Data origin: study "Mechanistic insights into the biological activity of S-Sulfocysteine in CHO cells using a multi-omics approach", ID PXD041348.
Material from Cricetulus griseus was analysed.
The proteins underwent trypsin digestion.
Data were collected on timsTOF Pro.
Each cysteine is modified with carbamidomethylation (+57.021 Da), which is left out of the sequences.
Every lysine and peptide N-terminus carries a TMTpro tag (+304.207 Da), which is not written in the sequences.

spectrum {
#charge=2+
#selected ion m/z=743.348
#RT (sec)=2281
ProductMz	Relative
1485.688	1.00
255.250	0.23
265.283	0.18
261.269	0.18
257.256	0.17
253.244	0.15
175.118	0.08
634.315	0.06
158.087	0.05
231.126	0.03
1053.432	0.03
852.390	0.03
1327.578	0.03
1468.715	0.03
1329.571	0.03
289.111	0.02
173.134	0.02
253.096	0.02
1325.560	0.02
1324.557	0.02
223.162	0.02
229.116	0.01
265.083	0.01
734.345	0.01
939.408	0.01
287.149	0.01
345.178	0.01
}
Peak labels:
* 175.118 = y1
* 634.315 = y6
* 734.345 = prec-H2O++
* 852.390 = b5
* 939.408 = b6
* 1053.432 = y10
* 1485.688 = prec
Best match: QCGSDSLSGDR (fairly high, 85%); or other (very low, 15%)
Monoisotopic mass: 1484.6850 Da
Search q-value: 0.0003
Specificity: one end was not made by the enzyme